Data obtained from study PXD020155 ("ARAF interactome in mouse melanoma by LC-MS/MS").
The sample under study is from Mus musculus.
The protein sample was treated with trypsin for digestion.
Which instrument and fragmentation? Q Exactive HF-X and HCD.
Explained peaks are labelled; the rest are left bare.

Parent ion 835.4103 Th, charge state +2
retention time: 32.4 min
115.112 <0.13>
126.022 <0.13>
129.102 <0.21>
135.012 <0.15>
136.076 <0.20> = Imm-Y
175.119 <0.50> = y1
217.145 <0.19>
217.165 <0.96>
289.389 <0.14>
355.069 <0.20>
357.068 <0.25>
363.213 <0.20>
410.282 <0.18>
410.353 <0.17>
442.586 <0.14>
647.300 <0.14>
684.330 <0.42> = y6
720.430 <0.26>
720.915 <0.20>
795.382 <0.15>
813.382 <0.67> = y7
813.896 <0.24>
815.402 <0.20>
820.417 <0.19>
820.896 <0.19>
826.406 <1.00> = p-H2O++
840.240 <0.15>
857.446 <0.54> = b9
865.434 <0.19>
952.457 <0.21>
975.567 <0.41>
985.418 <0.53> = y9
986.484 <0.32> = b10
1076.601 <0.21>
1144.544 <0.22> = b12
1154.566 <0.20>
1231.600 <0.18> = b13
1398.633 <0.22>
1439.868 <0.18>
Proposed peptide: AALSSVRGDEASSYTR, probability 90%
Error: -0.4 ppm
Intensity explained: 42%
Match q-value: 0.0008
From protein: Zinc finger CCCH domain-containing protein 11A (Zc3h11a, Q6NZF1)
Species: Mus musculus
Measured neutral mass: 1668.806 Da